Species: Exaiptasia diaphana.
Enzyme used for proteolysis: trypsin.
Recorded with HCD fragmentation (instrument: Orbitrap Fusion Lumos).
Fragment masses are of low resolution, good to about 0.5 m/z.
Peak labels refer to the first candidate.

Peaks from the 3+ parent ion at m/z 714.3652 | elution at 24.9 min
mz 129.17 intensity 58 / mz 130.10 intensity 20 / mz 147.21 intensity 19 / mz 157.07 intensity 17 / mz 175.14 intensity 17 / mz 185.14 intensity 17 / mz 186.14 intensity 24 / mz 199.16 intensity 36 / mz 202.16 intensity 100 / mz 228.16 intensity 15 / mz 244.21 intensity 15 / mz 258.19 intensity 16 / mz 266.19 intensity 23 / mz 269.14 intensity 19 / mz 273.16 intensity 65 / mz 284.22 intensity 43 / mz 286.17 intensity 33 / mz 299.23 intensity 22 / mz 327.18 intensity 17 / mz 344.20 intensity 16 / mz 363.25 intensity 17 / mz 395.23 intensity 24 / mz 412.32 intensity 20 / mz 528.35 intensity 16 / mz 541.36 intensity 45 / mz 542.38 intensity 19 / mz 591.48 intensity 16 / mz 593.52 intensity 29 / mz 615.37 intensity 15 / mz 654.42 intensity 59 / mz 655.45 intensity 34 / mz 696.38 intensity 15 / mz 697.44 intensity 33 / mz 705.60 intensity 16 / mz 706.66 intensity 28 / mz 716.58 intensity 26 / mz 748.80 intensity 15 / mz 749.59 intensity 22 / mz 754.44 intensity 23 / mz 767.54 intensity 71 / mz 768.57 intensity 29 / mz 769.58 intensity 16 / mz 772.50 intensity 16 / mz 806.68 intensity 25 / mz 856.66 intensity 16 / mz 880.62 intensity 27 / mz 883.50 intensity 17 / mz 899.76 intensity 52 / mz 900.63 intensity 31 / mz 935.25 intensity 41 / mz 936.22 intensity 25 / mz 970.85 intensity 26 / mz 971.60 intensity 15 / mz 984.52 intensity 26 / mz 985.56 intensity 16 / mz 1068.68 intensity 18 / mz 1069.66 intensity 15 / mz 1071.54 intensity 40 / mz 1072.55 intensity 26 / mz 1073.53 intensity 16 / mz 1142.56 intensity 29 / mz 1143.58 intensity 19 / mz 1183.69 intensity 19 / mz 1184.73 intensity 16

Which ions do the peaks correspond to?
147.21 → y1 +K
284.22 → y2 +H
412.32 → y3 +Q
541.36 → y4 +E
654.42 → y5 +I
767.54 → y6 +L
880.62 → y7 +I
1068.68 → y9 +ST
1183.69 → y10 +D
806.68 → y14²⁺
899.76 → y16²⁺ +SV
935.25 → y17²⁺ +A
970.85 → y18²⁺ +A
202.16 → b2 +SN
273.16 → b3 +A
344.20 → b4 +A
129.17 → y1-H2O
266.19 → y2-H2O
395.23 → y3-NH3
185.14 → b2-NH3
327.18 → b4-NH3
528.35 → b11-H2O²⁺
1142.56 → b12-H2O
542.38 → y4 iso1
768.57 → y6 iso1
1069.66 → y9 iso1
1143.58 → b12-H2O iso1
1184.73 → y10 iso1

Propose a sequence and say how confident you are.
SNAASVDGKQDSTILIEQHK [near certain, 99%]